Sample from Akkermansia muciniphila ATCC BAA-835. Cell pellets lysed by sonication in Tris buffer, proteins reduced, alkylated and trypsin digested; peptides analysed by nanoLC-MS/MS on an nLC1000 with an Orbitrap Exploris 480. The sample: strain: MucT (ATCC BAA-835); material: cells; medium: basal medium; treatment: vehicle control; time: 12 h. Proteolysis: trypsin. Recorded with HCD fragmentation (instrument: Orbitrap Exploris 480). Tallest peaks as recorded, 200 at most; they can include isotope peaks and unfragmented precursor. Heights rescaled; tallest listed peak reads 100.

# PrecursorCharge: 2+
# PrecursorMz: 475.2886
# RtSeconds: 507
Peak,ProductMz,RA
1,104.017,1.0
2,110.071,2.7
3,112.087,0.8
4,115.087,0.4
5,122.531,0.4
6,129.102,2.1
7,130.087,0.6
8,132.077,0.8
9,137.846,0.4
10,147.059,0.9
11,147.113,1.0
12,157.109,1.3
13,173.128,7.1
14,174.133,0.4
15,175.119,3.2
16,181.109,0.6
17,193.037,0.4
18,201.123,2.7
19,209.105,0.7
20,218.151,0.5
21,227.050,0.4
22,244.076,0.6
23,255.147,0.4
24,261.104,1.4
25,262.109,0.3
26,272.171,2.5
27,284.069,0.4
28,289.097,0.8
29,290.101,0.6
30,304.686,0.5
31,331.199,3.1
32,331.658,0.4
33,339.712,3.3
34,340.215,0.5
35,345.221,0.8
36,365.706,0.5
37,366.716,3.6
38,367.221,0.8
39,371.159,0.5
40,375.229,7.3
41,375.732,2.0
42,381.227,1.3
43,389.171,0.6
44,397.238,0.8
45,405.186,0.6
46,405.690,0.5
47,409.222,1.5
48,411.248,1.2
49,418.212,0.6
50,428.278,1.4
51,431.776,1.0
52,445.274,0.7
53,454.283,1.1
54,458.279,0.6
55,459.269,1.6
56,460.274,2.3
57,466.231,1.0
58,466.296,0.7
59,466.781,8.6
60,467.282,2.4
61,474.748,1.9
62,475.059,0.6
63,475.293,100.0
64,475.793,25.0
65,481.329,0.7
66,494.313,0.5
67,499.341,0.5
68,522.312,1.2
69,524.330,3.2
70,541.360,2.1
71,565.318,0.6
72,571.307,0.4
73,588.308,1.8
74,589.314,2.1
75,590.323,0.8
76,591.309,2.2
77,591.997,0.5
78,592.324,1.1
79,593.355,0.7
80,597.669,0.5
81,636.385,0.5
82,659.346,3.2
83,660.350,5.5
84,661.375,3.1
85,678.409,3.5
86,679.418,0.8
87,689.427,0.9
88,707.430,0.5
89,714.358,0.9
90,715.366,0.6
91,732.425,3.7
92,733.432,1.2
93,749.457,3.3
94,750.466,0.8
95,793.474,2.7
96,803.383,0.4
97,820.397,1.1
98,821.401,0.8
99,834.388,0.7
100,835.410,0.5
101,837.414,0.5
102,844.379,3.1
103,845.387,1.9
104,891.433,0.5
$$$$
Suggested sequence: SIAHLRPR (high)
Modifications: none
Formula: C41H72N16O10
Monoisotopic mass: 948.5617 Da
Explained intensity: 76%
Cleavages seen: 6 of 7
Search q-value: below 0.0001
Source protein: Asparagine--tRNA ligase (asnS, B2UPZ1)
Marked peaks:
110.07 → imm. H
112.09 → imm. R-NH3
157.11 → y1-H2O
173.13 → a2
174.13 → a2 13C
175.12 → y1
181.11 → AH-CO internal
201.12 → b2
209.11 → AH internal
255.15 → y2-NH3
272.17 → y2
331.20 → b6-NH3++
339.71 → b6++
340.22 → b6++ 13C
366.72 → y6-NH3++
367.22 → y6-NH3++ 13C
375.23 → y6++
375.73 → y6++ 13C
381.23 → a4
409.22 → b4
411.25 → y3-NH3
428.28 → y3
431.78 → y7++
466.78 → parent-NH3++
467.28 → parent-NH3++ 13C
475.29 → parent++
475.79 → parent++ 13C
494.31 → a5
522.31 → b5
524.33 → y4-NH3
541.36 → y4
661.38 → b6-NH3
678.41 → b6
679.42 → b6 13C
732.43 → y6-NH3
733.43 → y6-NH3 13C
749.46 → y6
750.47 → y6 13C